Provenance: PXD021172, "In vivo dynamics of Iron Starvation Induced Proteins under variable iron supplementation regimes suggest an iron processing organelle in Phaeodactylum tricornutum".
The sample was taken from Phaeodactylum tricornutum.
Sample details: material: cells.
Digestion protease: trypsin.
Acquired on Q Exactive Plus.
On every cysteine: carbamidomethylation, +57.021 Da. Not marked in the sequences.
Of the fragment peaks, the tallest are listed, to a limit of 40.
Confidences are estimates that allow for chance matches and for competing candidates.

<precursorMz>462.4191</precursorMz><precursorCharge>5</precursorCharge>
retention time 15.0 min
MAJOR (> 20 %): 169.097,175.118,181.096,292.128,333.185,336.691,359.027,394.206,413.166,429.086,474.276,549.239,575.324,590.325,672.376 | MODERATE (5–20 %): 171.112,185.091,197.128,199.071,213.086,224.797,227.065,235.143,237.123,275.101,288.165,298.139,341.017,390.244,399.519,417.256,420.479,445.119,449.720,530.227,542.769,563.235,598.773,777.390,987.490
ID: YQEEM[Oxidation]KHYVPAEDPTGGGKR (prob. 99%)
PTMs: oxidation on M5
Molecular formula: C99H150N28O34S
Calculated monoisotopic mass: 2307.0590 Da
Explained intensity: 60%
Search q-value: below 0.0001
Neutral mass: 2307.059 Da
Assignments: 175.118 = y1 | 417.256 = y4 | 474.276 = y5 | 575.324 = y6 | 288.165 = y6++ | 672.376 = y7 | 336.691 = y7++ | 224.797 = y7+++ | 394.206 = y8++ | 987.490 = y10 | 542.769 = y11++ | 292.128 = b2 | 563.235 = b8++ | 449.720 = y9-H2O++ | 275.101 = b2-NH3 | 169.097 = internal-PA | 185.091 = internal-DP-CO | 197.128 = internal-VP | 213.086 = internal-DP | 298.139 = internal-PAE | 413.166 = internal-PAED